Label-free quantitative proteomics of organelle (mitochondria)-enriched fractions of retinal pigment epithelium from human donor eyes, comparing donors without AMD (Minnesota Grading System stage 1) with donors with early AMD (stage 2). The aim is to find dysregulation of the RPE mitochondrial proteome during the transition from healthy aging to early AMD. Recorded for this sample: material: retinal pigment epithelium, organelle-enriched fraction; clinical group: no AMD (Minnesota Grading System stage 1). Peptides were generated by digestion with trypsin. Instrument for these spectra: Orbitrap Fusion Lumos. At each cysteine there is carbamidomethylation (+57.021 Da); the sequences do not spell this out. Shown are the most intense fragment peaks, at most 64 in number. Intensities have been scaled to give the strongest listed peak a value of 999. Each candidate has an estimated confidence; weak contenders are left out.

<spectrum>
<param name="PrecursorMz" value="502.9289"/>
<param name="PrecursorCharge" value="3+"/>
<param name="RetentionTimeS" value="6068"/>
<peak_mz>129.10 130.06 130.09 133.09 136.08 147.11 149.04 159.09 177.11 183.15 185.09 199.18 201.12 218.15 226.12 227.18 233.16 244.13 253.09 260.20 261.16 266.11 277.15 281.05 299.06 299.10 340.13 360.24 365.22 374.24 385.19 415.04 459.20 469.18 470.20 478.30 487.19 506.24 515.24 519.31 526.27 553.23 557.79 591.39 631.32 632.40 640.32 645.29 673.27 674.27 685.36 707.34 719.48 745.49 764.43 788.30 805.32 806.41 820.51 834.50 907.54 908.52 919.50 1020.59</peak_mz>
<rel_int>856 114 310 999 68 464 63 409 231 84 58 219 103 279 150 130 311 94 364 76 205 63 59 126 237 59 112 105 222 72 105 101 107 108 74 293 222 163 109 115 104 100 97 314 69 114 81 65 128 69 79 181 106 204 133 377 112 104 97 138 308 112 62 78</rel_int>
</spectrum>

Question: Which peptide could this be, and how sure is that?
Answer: HDSFWDKLIFAK (secure, 99%)

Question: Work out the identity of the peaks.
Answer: 129.10: y1-H2O | 147.11: y1 | 159.09: imm. W | 788.30: b6 | 253.09: b2 | 591.39: y5 | 130.09: y1-NH3 | 478.30: y4 | 218.15: y2 | 487.19: b4 | 365.22: y3 | 506.24: b8-H2O(2+) | 834.50: y7 | 673.27: b5 | 340.13: b3 | 515.24: b8(2+) | 469.18: b4-H2O | 459.20: a4 | 719.48: y6 | 360.24: y6(2+) | 201.12: y2-NH3 | 685.36: y11(2+) | 1020.59: y8 | 374.24: int LIF

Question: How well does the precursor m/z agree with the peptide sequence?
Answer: The calculated m/z is 502.9295, so the error is -1.2 ppm.